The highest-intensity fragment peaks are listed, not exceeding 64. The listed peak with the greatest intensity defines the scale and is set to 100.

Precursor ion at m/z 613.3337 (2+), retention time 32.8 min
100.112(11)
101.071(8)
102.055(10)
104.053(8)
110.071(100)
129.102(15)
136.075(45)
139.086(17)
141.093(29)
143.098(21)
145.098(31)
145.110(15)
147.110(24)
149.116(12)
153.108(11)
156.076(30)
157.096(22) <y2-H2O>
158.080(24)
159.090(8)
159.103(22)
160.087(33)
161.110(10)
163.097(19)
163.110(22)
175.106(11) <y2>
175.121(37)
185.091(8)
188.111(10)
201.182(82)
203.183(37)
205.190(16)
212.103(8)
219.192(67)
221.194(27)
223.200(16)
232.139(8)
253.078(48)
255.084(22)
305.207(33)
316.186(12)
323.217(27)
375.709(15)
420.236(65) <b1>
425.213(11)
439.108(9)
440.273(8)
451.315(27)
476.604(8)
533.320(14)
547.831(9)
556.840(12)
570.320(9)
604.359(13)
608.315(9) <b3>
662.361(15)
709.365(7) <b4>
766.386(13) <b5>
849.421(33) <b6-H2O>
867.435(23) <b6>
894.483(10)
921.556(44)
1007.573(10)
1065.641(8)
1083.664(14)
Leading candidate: [iTRAQ8plex]-DTSTGTLAGV
Certainty: moderate, 80%
Could also be: anything else, very weak, 20%
Precursor neutral mass: 1224.653 Da

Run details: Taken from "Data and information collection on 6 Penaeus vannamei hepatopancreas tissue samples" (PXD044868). This one is from Penaeus vannamei. Sample details: material: hepatopancreas; treatment: white spot syndrome virus infection; time: 12 h post infection. Proteins were subjected to digestion with trypsin. MS/MS acquired on Q Exactive HF.